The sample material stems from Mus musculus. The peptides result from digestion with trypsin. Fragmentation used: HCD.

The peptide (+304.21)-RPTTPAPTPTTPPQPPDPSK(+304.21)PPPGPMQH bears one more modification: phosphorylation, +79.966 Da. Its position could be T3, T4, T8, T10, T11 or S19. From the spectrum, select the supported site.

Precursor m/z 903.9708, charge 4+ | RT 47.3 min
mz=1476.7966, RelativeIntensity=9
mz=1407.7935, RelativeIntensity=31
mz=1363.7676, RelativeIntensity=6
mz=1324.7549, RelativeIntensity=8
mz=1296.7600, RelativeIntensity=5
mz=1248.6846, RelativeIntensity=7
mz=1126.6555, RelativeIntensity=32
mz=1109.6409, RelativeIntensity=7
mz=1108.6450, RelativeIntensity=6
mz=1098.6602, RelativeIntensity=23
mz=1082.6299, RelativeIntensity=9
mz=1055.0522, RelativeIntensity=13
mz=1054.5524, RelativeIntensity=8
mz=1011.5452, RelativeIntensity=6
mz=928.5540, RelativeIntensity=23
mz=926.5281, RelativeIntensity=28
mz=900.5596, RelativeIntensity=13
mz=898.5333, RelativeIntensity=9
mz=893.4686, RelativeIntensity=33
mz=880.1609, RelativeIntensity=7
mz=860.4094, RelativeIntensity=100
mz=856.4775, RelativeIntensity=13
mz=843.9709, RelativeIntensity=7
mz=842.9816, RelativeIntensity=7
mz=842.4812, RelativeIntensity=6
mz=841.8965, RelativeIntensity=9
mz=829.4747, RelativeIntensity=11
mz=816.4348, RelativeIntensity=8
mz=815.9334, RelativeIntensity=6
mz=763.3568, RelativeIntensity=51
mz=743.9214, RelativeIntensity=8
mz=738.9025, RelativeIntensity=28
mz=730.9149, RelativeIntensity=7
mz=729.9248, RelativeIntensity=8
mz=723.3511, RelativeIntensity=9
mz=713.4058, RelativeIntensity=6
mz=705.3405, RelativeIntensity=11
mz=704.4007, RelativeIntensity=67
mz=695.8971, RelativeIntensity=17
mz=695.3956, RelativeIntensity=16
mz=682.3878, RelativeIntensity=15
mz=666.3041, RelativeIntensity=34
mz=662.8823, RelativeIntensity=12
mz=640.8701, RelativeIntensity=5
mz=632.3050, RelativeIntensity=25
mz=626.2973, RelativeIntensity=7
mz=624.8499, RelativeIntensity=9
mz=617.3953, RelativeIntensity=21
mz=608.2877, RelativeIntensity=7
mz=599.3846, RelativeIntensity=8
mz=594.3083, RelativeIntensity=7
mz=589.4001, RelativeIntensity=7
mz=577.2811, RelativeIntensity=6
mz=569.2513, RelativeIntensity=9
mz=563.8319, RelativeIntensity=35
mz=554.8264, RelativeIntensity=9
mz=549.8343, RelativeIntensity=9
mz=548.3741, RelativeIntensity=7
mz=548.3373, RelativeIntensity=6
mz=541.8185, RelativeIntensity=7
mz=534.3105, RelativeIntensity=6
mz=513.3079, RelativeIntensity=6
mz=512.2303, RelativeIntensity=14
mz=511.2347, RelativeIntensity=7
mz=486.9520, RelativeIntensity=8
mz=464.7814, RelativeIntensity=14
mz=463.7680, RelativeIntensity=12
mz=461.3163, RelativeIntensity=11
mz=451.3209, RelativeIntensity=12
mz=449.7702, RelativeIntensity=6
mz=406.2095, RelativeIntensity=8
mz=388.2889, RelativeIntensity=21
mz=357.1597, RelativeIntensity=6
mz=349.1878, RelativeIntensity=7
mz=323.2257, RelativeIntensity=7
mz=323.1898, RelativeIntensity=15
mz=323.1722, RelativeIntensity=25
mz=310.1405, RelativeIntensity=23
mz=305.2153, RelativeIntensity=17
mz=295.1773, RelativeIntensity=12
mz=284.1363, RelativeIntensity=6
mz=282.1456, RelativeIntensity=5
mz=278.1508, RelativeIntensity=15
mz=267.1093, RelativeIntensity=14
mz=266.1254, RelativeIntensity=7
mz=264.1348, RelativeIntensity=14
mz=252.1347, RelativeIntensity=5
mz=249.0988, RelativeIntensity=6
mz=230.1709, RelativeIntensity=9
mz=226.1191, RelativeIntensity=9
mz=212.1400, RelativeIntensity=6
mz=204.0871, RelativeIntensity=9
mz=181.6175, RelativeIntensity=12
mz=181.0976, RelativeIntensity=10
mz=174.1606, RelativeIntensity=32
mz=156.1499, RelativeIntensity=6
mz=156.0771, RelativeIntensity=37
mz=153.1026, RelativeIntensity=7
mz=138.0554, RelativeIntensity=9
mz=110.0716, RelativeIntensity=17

The peptide is (+304.21)-RPTTPAPTPTT(+79.97)PPQPPDPSK(+304.21)PPPGPMQH; the site is T11. Putting the modification on T11 matches b10²⁺ at 662.8823 and b10 at 1324.7549; putting it on T10 does not. On the basis of b8²⁺ at 563.8319, b10²⁺ at 662.8823 and b8 at 1126.6555, the site that fits is T11, not T8. Fits T11, not T4: b8²⁺ at 563.8319, b6 at 928.5540 and b8 at 1126.6555.

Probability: 0.99
Fragment ions:
860.41  y8
704.40  b11-H3PO4²⁺
763.36  y7
156.08  y1
563.83  b8²⁺
666.30  y6
893.47  y14²⁺
1126.66  b8
1407.79  b11-H3PO4
738.90  y11²⁺
926.53  int PPDPSK(+304.21)
632.31  int PPQPPD
323.17  int PPQ
928.55  b6
310.14  int PPD
1098.66  a8
617.40  int PSK(+304.21)
110.07  immonium H
305.22  whole tag
267.11  y2-NH3
464.78  b6²⁺
512.23  y4
900.56  a6
1055.05  y17²⁺+i
662.88  b10²⁺
461.32  b1
829.47  int PDPSK(+304.21)
554.83  b8-H2O²⁺
1476.80  y11
226.12  int PQ
569.25  y5
599.38  int PSK(+304.21)-H2O
1054.55  y17²⁺
1324.75  b10
608.29  int PPGPMQ
349.19  int PPPG
1109.64  b8-H2O+i
266.13  y2-H2O
511.23  int PGPMQ
1108.65  b8-H2O
357.16  int PMQ
577.28  int PPPGPM
513.31  b7²⁺
284.14  y2
1296.76  a10
252.13  int PPG